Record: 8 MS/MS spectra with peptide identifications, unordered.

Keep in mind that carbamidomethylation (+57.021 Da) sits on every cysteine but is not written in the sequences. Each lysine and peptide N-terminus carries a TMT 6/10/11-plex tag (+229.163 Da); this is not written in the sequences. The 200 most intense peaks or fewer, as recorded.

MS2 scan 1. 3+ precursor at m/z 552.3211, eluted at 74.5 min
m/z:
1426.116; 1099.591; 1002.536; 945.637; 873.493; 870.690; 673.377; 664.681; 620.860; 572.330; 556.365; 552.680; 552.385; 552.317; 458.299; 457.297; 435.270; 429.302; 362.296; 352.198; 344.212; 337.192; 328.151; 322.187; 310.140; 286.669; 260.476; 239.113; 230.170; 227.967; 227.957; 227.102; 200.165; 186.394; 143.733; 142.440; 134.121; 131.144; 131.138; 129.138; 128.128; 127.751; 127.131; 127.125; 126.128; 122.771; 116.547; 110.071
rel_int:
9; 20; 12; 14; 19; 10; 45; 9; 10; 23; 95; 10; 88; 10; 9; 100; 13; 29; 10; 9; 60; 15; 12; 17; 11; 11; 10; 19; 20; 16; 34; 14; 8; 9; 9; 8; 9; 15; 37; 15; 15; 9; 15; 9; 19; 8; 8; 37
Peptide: NIVPETVTHLFR (almost certain, 99%)
Matched intensity: 72%
Ions assigned:
* 322.19 = y(2) +FR
* 435.27 = y(3) +L
* 572.33 = y(4) +H
* 286.67 = y(4)²⁺
* 673.38 = y(5) +T
* 337.19 = y(5)²⁺
* 873.49 = y(7) +TV
* 1002.54 = y(8) +E
* 1099.59 = y(9) +P
* 344.21 = b(1) +N
* 457.30 = b(2) +I
* 556.37 = b(3) +V
* 429.30 = a(2)
* 552.32 = precursor³⁺
* 227.10 = int(PE)
* 239.11 = int(TH)
* 310.14 = int(PET-H2O)
* 328.15 = int(PET)
* 352.20 = int(THL)
* 110.07 = imm H
* 230.17 = intact tag
* 126.13 = reporter
* 127.13 = reporter
* 127.13 = reporter
* 128.13 = reporter
* 129.14 = reporter
* 131.14 = reporter
* 131.14 = reporter
* 458.30 = b(2) 13C

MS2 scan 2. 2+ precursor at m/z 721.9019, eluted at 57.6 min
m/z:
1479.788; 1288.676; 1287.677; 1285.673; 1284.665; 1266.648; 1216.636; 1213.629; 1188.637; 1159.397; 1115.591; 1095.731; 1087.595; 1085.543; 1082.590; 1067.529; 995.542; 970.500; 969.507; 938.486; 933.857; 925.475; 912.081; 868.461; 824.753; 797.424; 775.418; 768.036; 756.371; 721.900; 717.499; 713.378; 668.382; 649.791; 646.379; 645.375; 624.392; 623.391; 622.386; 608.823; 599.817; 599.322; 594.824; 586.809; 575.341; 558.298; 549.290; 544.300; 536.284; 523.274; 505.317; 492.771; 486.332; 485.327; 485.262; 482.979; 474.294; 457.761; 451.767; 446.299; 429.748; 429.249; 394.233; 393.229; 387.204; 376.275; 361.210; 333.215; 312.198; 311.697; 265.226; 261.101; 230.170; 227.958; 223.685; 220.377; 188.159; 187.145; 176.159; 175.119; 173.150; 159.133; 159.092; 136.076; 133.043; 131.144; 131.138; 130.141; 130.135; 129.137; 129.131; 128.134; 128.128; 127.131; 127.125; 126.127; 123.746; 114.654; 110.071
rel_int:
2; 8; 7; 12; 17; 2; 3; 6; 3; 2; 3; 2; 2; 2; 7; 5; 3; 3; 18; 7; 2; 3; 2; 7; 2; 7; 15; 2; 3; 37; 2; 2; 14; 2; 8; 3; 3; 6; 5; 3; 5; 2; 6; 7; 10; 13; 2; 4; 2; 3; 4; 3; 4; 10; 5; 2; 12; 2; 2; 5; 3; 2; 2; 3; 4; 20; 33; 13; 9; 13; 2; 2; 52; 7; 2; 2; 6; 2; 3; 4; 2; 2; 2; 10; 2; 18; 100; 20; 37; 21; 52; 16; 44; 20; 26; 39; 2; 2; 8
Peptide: MITAEYEK (almost certain, 99%)
Matched intensity: 72%
Ions assigned:
* 376.28 = y(1) +K
* 505.32 = y(2) +E
* 668.38 = y(3) +Y
* 797.42 = y(4) +E
* 868.46 = y(5) +A
* 969.51 = y(6) +T
* 485.26 = y(6)²⁺
* 1082.59 = y(7) +I
* 361.21 = b(1) +M
* 474.29 = b(2) +I
* 575.34 = b(3) +T
* 646.38 = b(4) +A
* 775.42 = b(5) +E
* 938.49 = b(6) +Y
* 1067.53 = b(7) +E
* 333.22 = a(1)
* 446.30 = a(2)
* 721.90 = precursor²⁺
* 136.08 = imm Y
* 230.17 = intact tag
* 126.13 = reporter
* 127.13 = reporter
* 127.13 = reporter
* 128.13 = reporter
* 128.13 = reporter
* 129.13 = reporter
* 129.14 = reporter
* 130.14 = reporter
* 130.14 = reporter
* 131.14 = reporter
* 131.14 = reporter

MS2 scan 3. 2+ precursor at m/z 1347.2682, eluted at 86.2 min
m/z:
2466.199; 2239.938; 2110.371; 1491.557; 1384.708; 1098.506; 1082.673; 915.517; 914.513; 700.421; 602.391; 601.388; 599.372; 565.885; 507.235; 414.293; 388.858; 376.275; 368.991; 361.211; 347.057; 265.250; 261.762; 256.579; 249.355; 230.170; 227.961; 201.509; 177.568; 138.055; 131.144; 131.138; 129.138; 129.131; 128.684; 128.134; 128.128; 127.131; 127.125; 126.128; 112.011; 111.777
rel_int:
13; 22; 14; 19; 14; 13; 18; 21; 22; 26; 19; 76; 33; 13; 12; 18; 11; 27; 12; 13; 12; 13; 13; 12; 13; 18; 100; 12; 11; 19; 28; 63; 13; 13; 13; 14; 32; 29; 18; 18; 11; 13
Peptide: ALANTVDQVNQLDPLSALPQK (highly likely, 90%)
Matched intensity: 56%
Ions assigned:
* 376.28 = y(1) +K
* 601.39 = y(3) +PQ
* 1082.67 = y(8)
* 414.29 = b(2) +AL
* 599.37 = b(4) +AN
* 700.42 = b(5) +T
* 914.51 = b(7) +VD
* 230.17 = intact tag
* 126.13 = reporter
* 127.13 = reporter
* 127.13 = reporter
* 128.13 = reporter
* 128.13 = reporter
* 129.13 = reporter
* 129.14 = reporter
* 131.14 = reporter
* 131.14 = reporter
* 602.39 = y(3) 13C
* 915.52 = b(7) 13C

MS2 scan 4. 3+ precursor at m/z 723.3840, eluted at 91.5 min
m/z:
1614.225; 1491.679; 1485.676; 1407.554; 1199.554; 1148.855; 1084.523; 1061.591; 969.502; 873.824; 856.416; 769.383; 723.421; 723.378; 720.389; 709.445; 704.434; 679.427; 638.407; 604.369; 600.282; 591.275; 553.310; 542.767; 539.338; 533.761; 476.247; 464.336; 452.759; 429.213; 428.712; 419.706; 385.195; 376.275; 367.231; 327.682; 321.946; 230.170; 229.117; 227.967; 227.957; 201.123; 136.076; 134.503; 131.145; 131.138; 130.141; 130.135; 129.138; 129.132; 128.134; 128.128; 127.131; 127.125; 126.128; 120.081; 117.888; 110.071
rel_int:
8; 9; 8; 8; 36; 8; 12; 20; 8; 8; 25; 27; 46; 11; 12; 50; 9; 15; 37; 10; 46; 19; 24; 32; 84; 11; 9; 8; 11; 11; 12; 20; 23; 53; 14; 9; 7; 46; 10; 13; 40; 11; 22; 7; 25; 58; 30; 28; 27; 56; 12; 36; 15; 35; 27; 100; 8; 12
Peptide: HWTDSLDDFLAVYK (almost certain, 99%)
Matched intensity: 81%
Ions assigned:
* 376.28 = y(1) +K
* 539.34 = y(2) +Y
* 638.41 = y(3) +V
* 709.45 = y(4) +A
* 367.23 = b(1) +H
* 553.31 = b(2) +W
* 327.68 = b(3)²⁺ +T
* 769.38 = b(4) +D
* 385.20 = b(4)²⁺
* 856.42 = b(5) +S
* 428.71 = b(5)²⁺
* 969.50 = b(6) +L
* 1084.52 = b(7) +D
* 542.77 = b(7)²⁺
* 1199.55 = b(8) +D
* 600.28 = b(8)²⁺
* 419.71 = b(5)-H2O²⁺
* 476.25 = b(6)-H2O²⁺
* 533.76 = b(7)-H2O²⁺
* 591.28 = b(8)-H2O²⁺
* 201.12 = int(SL)
* 229.12 = int(LD)
* 110.07 = imm H
* 120.08 = imm F
* 136.08 = imm Y
* 230.17 = intact tag
* 126.13 = reporter
* 127.13 = reporter
* 127.13 = reporter
* 128.13 = reporter
* 128.13 = reporter
* 129.13 = reporter
* 129.14 = reporter
* 130.14 = reporter
* 130.14 = reporter
* 131.14 = reporter
* 131.15 = reporter
* 429.21 = b(5)²⁺ 13C

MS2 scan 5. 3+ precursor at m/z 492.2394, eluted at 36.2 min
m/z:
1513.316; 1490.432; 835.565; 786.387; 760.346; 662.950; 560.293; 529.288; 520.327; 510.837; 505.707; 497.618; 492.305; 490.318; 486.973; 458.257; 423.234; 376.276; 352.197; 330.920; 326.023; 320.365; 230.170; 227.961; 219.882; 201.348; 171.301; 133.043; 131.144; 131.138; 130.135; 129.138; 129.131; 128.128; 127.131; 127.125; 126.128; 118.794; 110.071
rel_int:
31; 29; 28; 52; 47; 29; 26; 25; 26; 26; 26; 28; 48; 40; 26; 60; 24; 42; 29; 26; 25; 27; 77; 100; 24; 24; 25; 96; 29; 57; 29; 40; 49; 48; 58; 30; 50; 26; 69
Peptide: GGNACPEHTFR (almost certain, 99%)
Matched intensity: 53%
Ions assigned:
* 423.23 = y(3) +TFR
* 560.29 = y(4) +H
* 458.26 = b(3) +GGN
* 529.29 = b(4) +A
* 786.39 = b(6) +CP
* 110.07 = imm H
* 133.04 = imm C(cam)
* 230.17 = intact tag
* 126.13 = reporter
* 127.13 = reporter
* 127.13 = reporter
* 128.13 = reporter
* 129.13 = reporter
* 129.14 = reporter
* 130.14 = reporter
* 131.14 = reporter
* 131.14 = reporter

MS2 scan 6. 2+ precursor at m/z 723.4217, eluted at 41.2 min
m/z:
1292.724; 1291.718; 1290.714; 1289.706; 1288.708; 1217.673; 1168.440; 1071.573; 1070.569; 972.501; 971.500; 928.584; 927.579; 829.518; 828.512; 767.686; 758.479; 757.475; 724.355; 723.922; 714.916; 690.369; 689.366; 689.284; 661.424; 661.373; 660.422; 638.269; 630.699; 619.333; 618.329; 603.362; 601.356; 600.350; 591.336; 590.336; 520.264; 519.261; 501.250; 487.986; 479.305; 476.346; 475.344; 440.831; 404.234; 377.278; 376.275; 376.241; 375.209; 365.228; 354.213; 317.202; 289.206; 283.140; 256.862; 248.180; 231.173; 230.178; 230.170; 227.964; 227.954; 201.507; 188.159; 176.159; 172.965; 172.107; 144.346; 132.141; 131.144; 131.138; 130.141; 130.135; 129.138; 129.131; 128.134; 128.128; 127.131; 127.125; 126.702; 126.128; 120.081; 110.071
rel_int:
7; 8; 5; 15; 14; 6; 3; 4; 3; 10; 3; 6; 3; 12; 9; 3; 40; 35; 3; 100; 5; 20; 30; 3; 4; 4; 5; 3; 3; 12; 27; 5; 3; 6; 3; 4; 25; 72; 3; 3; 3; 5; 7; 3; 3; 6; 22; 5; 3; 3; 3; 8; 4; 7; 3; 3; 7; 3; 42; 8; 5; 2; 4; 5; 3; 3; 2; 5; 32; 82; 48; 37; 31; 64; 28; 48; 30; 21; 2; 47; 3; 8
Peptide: SSDVAPGQVK (almost certain, 99%)
Matched intensity: 72%
Ions assigned:
* 376.28 = y(1) +K
* 475.34 = y(2) +V
* 660.42 = y(4) +GQ
* 757.48 = y(5) +P
* 828.51 = y(6) +A
* 927.58 = y(7) +V
* 317.20 = b(1) +S
* 404.23 = b(2) +S
* 519.26 = b(3) +D
* 618.33 = b(4) +V
* 689.37 = b(5) +A
* 971.50 = b(8) +PGQ
* 1070.57 = b(9) +V
* 501.25 = b(3)-H2O
* 289.21 = a(1)
* 376.24 = a(2)
* 590.34 = a(4)
* 661.37 = a(5)
* 283.14 = int(PGQ)
* 230.17 = intact tag
* 126.13 = reporter
* 127.13 = reporter
* 127.13 = reporter
* 128.13 = reporter
* 128.13 = reporter
* 129.13 = reporter
* 129.14 = reporter
* 130.14 = reporter
* 130.14 = reporter
* 131.14 = reporter
* 131.14 = reporter
* 132.14 = reporter 13C
* 231.17 = intact tag 13C
* 377.28 = y(1) 13C
* 520.26 = b(3) 13C
* 619.33 = b(4) 13C
* 661.42 = y(4) 13C
* 690.37 = b(5) 13C
* 1071.57 = b(9) 13C

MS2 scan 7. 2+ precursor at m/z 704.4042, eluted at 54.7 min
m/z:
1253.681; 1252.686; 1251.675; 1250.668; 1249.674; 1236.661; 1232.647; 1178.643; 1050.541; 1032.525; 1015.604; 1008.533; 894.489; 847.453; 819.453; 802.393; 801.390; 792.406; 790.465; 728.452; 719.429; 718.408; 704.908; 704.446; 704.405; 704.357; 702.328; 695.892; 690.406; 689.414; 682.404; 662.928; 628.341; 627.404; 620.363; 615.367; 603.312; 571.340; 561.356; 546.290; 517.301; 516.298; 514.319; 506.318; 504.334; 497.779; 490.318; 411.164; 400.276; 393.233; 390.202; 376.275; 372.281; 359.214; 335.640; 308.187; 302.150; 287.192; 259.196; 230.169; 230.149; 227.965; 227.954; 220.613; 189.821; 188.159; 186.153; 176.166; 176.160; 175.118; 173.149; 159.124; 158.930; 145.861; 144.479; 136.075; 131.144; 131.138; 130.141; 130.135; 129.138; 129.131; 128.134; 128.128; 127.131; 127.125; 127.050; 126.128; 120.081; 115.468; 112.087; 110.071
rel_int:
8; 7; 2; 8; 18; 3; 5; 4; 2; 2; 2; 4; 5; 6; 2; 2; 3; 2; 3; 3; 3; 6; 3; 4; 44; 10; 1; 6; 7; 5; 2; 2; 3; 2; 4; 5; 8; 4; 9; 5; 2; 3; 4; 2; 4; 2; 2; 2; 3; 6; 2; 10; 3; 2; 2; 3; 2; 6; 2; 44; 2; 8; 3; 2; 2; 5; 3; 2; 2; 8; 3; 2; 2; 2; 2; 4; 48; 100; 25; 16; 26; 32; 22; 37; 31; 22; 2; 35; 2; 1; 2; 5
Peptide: GLNGFEGQK (almost certain, 99%)
Matched intensity: 72%
Ions assigned:
* 376.28 = y(1) +K
* 504.33 = y(2) +Q
* 561.36 = y(3) +G
* 894.49 = y(6) +GFE
* 1008.53 = y(7) +N
* 287.19 = b(1) +G
* 400.28 = b(2) +L
* 514.32 = b(3) +N
* 571.34 = b(4) +G
* 718.41 = b(5) +F
* 847.45 = b(6) +E
* 1032.53 = b(8) +GQ
* 819.45 = y(5)-H2O
* 259.20 = a(1)
* 372.28 = a(2)
* 695.89 = precursor-NH3²⁺
* 704.41 = precursor²⁺
* 120.08 = imm F
* 230.17 = intact tag
* 126.13 = reporter
* 127.13 = reporter
* 127.13 = reporter
* 128.13 = reporter
* 128.13 = reporter
* 129.13 = reporter
* 129.14 = reporter
* 130.14 = reporter
* 130.14 = reporter
* 131.14 = reporter
* 131.14 = reporter
* 704.91 = precursor²⁺ 13C

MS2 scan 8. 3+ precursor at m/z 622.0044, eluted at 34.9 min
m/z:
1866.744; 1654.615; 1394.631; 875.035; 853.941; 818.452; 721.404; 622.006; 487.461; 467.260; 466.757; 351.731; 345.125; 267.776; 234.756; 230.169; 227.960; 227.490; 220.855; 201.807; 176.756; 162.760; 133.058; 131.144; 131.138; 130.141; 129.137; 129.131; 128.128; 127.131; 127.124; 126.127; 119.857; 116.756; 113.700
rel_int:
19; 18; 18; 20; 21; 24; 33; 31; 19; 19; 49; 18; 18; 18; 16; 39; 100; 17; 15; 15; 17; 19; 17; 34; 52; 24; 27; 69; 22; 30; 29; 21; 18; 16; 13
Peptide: KDDDNPSGSNK (highly likely, 90%)
Matched intensity: 56%
Ions assigned:
* 721.40 = y(5)
* 818.45 = y(6) +P
* 351.73 = b(2)²⁺ +KD
* 466.76 = b(4)²⁺ +DD
* 622.01 = precursor³⁺
* 230.17 = intact tag
* 126.13 = reporter
* 127.12 = reporter
* 127.13 = reporter
* 128.13 = reporter
* 129.13 = reporter
* 129.14 = reporter
* 130.14 = reporter
* 131.14 = reporter
* 131.14 = reporter
* 467.26 = b(4)²⁺ 13C

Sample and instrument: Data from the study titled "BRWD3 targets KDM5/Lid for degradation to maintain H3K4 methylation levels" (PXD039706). organism=Drosophila melanogaster. Sample details: material: embryos; time: 18-24 h after egg laying; extract: anti-HA immunoprecipitation; mixed conditions: BRWD3-HA IP and Oregon-R control IP, 3 replicates each. Proteins were digested with trypsin. Instrument: Orbitrap Fusion, HCD.